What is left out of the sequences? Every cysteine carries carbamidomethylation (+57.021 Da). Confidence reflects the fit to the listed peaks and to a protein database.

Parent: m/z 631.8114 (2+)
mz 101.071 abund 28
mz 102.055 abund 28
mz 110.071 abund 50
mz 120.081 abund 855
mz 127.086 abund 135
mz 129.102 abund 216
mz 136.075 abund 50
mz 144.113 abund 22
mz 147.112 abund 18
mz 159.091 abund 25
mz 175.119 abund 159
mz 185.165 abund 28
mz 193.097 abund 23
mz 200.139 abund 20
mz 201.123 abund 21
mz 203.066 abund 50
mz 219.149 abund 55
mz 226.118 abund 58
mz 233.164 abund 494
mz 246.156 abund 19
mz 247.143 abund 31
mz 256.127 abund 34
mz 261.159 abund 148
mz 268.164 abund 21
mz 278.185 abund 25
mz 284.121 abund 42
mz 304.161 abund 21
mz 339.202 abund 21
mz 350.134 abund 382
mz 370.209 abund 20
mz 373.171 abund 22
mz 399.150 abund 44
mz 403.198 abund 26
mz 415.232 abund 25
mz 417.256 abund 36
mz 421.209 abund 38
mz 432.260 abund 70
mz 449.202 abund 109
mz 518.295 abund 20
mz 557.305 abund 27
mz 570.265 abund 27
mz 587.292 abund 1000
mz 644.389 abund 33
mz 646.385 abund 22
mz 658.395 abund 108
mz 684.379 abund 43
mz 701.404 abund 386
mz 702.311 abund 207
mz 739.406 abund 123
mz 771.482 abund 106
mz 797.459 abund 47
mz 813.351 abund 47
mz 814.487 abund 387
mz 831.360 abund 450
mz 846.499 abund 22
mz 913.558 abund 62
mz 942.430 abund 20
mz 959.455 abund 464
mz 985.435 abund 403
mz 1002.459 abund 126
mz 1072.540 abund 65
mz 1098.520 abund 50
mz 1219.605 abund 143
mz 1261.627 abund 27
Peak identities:
m/z 175.119: y1
m/z 304.161: y2
m/z 587.292: y4
m/z 702.311: y5
m/z 831.360: y6
m/z 1002.459: y7
m/z 261.159: b2
m/z 432.260: b3
m/z 959.455: b7
m/z 570.265: y4-NH3
m/z 813.351: y6-H2O
m/z 985.435: y7-NH3
m/z 1098.520: y8-NH3
m/z 415.232: b3-NH3
m/z 942.430: b7-NH3
m/z 233.164: a2
m/z 102.055: Imm-E
m/z 120.081: Imm-F
m/z 159.091: Imm-W
Best candidate: FLK(+43.01)EDPWER
Certainty: 90%
Mods: carbamylation on K3 | Elemental formula: C58H83N15O17 | Bonds covered: 6 of 8 | Precursor neutral mass: 1261.608 Da | Order taken from the database: F1-L2, P6-W7

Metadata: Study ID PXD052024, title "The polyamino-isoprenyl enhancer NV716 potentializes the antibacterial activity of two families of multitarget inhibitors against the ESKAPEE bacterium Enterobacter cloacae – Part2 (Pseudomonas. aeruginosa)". The sample comes from Pseudomonas aeruginosa BWHPSA046. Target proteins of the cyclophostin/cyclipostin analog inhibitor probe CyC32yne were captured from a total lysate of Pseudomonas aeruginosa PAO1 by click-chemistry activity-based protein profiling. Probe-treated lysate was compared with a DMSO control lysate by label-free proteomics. The proteins were cleaved with trypsin. Spectra from Q Exactive Plus. Note that fragments of known charge are reported as if singly charged.